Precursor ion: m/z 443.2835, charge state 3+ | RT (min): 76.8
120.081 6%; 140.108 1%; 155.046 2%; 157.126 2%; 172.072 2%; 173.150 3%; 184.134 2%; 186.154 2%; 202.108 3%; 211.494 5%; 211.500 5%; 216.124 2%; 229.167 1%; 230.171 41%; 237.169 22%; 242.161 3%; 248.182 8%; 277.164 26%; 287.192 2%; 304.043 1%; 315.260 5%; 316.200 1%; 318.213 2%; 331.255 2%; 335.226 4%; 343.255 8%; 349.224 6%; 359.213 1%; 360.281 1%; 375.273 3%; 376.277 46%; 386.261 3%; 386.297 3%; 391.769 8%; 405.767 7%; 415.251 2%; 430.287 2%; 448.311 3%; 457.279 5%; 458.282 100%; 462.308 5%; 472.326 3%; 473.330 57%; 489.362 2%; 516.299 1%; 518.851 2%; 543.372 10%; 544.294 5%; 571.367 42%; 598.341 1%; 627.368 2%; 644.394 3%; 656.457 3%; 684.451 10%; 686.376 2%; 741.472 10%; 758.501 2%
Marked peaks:
458.28 b(2)+
473.33 y(2)+
376.28 y(1)+
571.37 b(3)+
230.17 intact tag
237.17 y(2)++
543.37 a(3)+
684.45 b(4)+
741.47 b(5)+
343.26 b(1)+
315.26 a(1)+
656.46 a(4)+
644.39 y(4)+
172.07 internal-GN
627.37 y(4)-NH3+
430.29 a(2)+
Assignment: (+229.16)-LDLLGNPK(+229.16) [secure, 99%]
Modifications: a TMT 6/10/11-plex tag on the N-terminus and a TMT 6/10/11-plex tag on K8
Share of listed intensity explained: 71%
Bonds covered: 7 of 7
Protein match: Carboxylesterase 1D (Ces1d, Q8VCT4)
Location: 305-312
Taxon: Mus musculus
Precursor neutral mass: 1326.829 Da
Order taken from the database: none

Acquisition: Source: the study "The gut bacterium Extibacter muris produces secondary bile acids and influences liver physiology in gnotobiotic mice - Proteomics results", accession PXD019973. The sample is from Mus musculus. Conditions of this sample: material: liver. Proteins were digested with trypsin. The experiment used Q Exactive HF as its mass spectrometer.